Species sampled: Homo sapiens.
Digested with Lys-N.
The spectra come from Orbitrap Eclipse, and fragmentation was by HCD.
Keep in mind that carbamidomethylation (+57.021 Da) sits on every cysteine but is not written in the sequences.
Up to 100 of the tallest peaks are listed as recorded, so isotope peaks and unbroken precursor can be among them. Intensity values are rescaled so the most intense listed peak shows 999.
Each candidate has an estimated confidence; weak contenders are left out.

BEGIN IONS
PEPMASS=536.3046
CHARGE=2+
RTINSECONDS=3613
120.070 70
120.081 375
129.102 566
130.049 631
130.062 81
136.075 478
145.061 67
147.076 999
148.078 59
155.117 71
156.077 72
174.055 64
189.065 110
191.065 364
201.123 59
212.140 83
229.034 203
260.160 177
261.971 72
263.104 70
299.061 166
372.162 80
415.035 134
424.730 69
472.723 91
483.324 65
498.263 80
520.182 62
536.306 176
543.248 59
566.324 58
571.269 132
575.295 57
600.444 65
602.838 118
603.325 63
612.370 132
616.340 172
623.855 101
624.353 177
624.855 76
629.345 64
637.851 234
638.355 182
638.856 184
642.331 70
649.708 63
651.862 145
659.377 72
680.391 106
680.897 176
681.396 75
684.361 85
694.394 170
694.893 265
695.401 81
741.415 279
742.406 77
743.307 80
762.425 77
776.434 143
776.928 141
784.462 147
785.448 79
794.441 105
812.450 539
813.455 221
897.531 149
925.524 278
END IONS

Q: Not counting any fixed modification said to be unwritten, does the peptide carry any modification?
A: No.

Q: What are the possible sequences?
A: {"KLAGLEEALQ": "99%"}

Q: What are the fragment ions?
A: 130.05 -> y1-NH3; 147.08 -> y1; 148.08 -> y1 iso1; 260.16 -> y2; 483.32 -> b5; 536.31 -> prec^2; 571.27 -> y5-H2O; 612.37 -> b6; 684.36 -> y6-H2O; 741.42 -> b7; 794.44 -> b8-H2O; 812.45 -> b8; 813.46 -> b8 iso1; 925.52 -> b9